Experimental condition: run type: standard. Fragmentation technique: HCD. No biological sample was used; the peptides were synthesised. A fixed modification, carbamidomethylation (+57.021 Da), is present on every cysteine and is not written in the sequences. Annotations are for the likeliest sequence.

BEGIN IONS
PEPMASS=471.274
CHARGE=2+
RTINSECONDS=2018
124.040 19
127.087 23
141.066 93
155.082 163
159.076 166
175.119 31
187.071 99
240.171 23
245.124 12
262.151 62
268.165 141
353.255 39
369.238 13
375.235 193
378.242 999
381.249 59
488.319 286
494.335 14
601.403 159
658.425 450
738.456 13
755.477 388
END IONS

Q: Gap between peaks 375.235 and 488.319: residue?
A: The gap is 113.084, which matches leucine or isoleucine (L/I), residue mass 113.084.

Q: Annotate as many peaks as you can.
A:
m/z 378.242: y(7)++
m/z 658.425: y(6)
m/z 755.477: y(7)
m/z 488.319: y(4)
m/z 375.235: y(3)
m/z 159.076: a(2)
m/z 155.082: int PG
m/z 601.403: y(5)
m/z 268.165: int PGL
m/z 187.071: b(2)
m/z 262.151: y(2)
m/z 381.249: int PGLL
m/z 175.119: y(1)
m/z 127.087: int PG-CO
m/z 494.335: int PGLLI
m/z 369.238: y(7)-H2O++
m/z 738.456: y(7)-NH3
m/z 245.124: y(2)-NH3

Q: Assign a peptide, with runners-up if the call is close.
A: GEPGLLISR, 99%

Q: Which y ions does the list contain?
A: y1, y2, y3, y4, y5, y6 and y7.

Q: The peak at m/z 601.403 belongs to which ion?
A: Peak at m/z 601.403, assigned y(5): the last 5 residues (LLISR), charge 1+.

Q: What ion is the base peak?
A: The signal at m/z 378.242 corresponds to y(7)++, namely the last 7 residues (PGLLISR), charge 2+.